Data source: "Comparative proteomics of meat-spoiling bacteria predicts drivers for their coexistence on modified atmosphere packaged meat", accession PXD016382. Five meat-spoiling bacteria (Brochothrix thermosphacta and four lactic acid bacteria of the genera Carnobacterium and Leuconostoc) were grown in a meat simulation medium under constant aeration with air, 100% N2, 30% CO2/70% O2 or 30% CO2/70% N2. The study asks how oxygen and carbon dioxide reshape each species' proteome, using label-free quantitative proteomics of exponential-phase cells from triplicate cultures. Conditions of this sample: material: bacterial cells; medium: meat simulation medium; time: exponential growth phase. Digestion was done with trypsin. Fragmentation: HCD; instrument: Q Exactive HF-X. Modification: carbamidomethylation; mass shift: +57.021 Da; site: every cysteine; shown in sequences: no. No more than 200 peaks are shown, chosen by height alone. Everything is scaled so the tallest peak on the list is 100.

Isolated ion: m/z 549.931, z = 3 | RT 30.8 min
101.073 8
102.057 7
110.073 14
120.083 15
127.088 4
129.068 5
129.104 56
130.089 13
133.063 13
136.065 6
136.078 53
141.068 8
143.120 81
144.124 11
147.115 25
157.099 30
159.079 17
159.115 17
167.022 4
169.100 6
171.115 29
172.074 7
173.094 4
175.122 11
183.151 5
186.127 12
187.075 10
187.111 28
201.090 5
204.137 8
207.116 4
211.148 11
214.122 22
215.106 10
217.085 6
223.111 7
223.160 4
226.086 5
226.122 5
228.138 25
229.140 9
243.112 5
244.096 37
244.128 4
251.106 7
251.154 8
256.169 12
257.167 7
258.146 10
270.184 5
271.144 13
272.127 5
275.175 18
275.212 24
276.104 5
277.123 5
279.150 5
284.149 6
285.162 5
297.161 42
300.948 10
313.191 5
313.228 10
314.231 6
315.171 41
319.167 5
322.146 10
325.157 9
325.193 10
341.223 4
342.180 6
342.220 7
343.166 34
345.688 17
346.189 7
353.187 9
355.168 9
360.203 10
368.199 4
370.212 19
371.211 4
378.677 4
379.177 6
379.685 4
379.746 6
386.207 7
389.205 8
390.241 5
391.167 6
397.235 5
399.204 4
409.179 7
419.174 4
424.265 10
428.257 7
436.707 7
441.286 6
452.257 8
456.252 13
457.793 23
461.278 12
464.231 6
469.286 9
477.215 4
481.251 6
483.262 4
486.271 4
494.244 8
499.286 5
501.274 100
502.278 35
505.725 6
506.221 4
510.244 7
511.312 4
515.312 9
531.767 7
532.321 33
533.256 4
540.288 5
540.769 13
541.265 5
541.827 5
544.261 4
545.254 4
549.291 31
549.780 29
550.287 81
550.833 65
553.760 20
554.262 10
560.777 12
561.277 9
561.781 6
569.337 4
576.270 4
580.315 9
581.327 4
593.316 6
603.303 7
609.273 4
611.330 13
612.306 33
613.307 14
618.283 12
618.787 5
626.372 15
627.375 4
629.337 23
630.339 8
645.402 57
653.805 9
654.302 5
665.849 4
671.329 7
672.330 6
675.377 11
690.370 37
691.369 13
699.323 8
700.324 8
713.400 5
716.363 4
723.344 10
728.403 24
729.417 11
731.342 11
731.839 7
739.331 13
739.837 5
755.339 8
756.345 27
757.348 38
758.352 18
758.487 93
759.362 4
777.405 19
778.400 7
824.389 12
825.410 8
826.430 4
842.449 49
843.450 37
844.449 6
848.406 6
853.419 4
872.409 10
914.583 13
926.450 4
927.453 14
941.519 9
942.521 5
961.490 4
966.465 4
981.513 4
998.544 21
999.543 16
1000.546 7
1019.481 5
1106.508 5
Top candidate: GLGNAESFNSSSHGAGR
Probability: 99%
Intensity explained: 14%
Bond coverage: 11 of 16
Order not shown by the fragments: G1-L2, S11-H13, G14-G16
Fragment ions: 102.057 -> immonium E | 110.073 -> immonium H | 120.083 -> immonium F | 143.120 -> a2 | 144.124 -> a2 iso1 | 171.115 -> b2 | 175.122 -> y1 | 228.138 -> b3 | 229.140 -> b3 iso1 | 325.157 -> b4-NH3 | 342.180 -> b4 | 360.203 -> y4 | 379.685 -> y8++ | 436.707 -> y9++ | 510.244 -> y10++ | 553.760 -> y11++ | 554.262 -> y11++ iso1 | 609.273 -> y12-H2O++ | 618.283 -> y12++ | 618.787 -> y12++ iso1 | 653.805 -> y13++ | 654.302 -> y13++ iso1 | 671.329 -> y7 | 672.330 -> y7 iso1 | 739.331 -> y15++ | 739.837 -> y15++ iso1 | 824.389 -> precursor++ | 872.409 -> y9 | 1019.481 -> y10 | 1106.508 -> y11
Further peaks fit a co-eluting peptide: ADGVIIAADKK, 2+, precursor 550.83. Ions: 147.115 -> y1 | 187.075 -> b2 | 244.096 -> b3 | 275.212 -> y2 | 343.166 -> b4 | 390.241 -> y3 | 456.252 -> b5 | 461.278 -> y4 | 532.321 -> y5 | 569.337 -> b6 | 645.402 -> y6 | 758.487 -> y7 | 914.583 -> y9